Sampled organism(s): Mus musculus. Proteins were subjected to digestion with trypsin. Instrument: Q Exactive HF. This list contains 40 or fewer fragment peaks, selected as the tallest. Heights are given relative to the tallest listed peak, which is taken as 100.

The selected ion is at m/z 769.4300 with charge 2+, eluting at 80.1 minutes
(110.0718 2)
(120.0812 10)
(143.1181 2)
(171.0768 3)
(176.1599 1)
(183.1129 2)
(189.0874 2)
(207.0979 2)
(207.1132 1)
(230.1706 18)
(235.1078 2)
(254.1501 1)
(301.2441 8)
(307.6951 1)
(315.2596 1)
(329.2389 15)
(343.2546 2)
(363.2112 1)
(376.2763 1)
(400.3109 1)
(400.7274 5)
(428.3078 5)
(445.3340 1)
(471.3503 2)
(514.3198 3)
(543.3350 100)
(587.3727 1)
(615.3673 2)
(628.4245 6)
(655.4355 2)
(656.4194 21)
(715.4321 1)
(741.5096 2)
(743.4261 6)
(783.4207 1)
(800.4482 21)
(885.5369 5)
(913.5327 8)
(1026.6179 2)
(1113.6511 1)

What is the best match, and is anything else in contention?
[TMT6plex]-LGNTQGIISAFST [secure, 99%]

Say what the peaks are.
800.4482  b6
230.1706  intact tag
120.0812  immonium F
913.5327  b7
743.4261  b5
885.5369  a7
514.3198  b3
343.2546  b1
615.3673  b4
189.0874  y2-H2O
1026.6179  b8
207.0979  y2
587.3727  a4
783.4207  b6-NH3
315.2596  a1
1113.6511  b9
715.4321  a5

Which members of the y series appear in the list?
y2.

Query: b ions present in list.
b1, b3, b4, b5, b6, b7, b8 and b9.

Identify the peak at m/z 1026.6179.
The signal at m/z 1026.6179 is annotated b8: the first 8 residues (LGNTQGII), charge 1+.

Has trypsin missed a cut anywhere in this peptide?
No, none.